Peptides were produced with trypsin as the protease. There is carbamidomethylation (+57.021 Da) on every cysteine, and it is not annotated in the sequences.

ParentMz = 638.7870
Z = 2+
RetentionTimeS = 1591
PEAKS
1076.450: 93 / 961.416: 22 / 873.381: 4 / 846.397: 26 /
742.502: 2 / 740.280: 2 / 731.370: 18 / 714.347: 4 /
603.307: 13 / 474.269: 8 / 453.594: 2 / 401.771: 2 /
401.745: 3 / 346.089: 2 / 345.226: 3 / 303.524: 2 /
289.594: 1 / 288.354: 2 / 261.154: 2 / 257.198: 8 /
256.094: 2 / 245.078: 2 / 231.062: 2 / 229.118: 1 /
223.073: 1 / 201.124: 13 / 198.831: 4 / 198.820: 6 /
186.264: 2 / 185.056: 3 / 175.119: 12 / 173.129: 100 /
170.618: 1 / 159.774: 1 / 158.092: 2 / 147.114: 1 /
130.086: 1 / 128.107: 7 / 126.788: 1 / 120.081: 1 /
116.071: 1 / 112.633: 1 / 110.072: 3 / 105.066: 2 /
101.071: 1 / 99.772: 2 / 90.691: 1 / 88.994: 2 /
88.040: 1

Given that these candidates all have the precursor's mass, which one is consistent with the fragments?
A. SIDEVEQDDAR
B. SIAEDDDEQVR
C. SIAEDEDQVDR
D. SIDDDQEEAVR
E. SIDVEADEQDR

Pick D, SIDDDQEEAVR. Matched b and y ions stand at 4 for A, 3 for B, 3 for C, 9 for D and 4 for E.

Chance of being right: 99%
Matched peaks: 175.119 y1; 345.226 y3; 474.269 y4; 603.307 y5; 731.370 y6; 846.397 y7; 961.416 y8; 1076.450 y9; 201.124 b2; 158.092 y1-NH3; 714.347 y6-NH3; 173.129 a2; 229.118 int ID; 231.062 int DD; 346.089 int DDD; 88.040 immonium D; 101.071 immonium Q